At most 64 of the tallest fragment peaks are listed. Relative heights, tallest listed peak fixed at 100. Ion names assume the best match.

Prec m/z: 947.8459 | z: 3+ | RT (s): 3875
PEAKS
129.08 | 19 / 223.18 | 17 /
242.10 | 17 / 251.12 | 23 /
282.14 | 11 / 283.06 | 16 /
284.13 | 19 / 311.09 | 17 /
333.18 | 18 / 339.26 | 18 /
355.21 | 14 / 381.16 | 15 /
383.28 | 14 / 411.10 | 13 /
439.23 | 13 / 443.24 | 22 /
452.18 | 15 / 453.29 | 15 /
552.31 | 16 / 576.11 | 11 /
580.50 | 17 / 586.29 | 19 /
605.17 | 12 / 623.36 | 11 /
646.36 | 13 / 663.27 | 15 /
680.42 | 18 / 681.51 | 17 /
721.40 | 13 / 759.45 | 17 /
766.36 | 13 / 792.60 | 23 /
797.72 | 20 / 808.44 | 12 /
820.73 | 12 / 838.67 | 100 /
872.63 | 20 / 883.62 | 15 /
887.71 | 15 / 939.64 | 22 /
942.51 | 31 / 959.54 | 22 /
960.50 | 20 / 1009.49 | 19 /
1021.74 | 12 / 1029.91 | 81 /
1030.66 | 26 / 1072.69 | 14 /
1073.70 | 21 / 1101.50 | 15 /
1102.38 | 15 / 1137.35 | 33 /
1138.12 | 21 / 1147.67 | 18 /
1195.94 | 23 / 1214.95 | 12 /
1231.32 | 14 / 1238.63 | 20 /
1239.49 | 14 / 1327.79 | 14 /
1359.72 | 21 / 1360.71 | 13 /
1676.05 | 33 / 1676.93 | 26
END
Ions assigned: 443.24 y4, 759.45 y7, 1009.49 y9, 1238.63 y12, 1676.05 y17, 838.67 y17^2+, 1029.91 y21^2+, 1101.50 y23^2+, 1137.35 y24^2+, 242.10 b2, 129.08 y1-H2O, 282.14 b3-NH3, 452.18 b5-H2O, 453.29 b5-NH3, 552.31 b6-NH3, 766.36 b9-H2O, 1147.67 b25-H2O^2+, 872.63 b20-H2O^2+ or y8, 1239.49 y12 M+1, 1676.93 y17 M+1
Leading candidate: LQGNGVAGSPSVVPAAVVSAAHIQTSPQAK
Certainty: 0.90
Other contenders: nothing close
Chemical formula: C123H205N37O40; Calculated mass: 2840.5145 Da; Precursor error: +0.5 ppm; Matched intensity: 41%; Protein's organism: Homo sapiens; Residues the ladder does not order: L1-Q2, G3-V6, G8-S9, P10-V13, P14-V18, S19-A21, H22-I23, Q24-S26, P27-K30

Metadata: organism=Homo sapiens. The sample: strain: HEK293T; material: cells; extract: GFP-Trap immunoprecipitate, on-bead tryptic digest. Digestion was done with trypsin. Fragmentation was carried out by HCD, with Orbitrap Fusion as the instrument. The fragment scans are low resolution (about ±0.5 m/z).